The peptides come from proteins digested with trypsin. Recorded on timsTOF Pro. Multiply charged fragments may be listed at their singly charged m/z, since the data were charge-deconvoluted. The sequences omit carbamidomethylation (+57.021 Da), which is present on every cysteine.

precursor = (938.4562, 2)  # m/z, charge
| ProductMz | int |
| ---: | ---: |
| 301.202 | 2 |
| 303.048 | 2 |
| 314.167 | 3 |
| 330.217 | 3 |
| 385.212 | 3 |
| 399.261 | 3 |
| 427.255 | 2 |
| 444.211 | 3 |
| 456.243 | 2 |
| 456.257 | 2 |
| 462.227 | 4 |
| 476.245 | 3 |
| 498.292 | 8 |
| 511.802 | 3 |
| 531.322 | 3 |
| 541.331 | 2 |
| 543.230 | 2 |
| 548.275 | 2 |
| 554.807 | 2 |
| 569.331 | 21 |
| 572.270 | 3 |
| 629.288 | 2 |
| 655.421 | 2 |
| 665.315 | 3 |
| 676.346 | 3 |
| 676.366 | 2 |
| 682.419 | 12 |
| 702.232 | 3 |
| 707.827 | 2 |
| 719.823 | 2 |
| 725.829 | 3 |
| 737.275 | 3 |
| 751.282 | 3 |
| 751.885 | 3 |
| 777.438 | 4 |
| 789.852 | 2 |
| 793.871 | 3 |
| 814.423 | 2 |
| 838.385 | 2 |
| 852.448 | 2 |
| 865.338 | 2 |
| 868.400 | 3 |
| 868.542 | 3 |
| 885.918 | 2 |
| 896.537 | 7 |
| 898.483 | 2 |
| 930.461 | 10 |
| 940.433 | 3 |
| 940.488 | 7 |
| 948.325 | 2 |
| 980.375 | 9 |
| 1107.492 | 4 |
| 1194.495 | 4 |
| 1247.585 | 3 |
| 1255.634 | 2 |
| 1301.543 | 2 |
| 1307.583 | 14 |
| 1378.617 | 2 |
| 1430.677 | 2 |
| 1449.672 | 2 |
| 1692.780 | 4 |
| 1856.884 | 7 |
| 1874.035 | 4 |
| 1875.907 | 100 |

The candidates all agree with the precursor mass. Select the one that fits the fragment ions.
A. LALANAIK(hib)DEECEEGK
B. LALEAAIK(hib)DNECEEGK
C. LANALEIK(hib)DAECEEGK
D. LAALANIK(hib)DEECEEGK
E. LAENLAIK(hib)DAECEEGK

The peptide is LALEAAIK(hib)DNECEEGK (B). Looking at matched b and y ions, we get 3 for A, 12 for B, 2 for C, 2 for D and 3 for E.

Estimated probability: 90%
Peak identities: [(1875.907, "precursor"), (569.331, "b_6"), (1307.583, "y_10"), (682.419, "b_7"), (980.375, "y_8"), (498.292, "b_5"), (896.537, "b_8"), (1194.495, "y_9"), (399.261, "a_4"), (444.211, "y_4-H2O"), (789.852, "y_13 2+"), (1449.672, "y_12"), (427.255, "b_4"), (865.338, "y_7"), (1378.617, "y_11")]